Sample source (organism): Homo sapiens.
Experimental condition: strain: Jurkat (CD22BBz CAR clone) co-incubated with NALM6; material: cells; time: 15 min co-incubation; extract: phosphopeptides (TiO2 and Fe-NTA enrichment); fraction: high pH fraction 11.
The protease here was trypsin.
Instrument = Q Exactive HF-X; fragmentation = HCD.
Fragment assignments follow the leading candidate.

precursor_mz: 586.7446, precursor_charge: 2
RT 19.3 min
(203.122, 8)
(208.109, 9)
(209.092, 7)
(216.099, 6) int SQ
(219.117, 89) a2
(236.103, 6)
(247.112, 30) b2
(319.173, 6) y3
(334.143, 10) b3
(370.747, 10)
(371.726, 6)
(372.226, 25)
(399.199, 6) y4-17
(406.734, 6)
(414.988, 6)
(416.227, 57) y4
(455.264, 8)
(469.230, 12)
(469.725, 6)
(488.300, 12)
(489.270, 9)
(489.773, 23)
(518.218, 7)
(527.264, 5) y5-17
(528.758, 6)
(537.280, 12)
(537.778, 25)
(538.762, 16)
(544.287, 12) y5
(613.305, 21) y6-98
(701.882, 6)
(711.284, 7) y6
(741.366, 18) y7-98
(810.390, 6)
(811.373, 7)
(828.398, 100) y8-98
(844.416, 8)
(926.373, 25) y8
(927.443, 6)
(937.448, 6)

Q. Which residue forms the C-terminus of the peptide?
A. R, arginine.

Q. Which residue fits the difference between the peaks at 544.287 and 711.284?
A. gap=166.997; residue=serine (S) with phosphorylation; residue mass=166.998

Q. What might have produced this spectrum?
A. M[Oxidation]VSQS[Phospho]QPGSR
Probability: 99%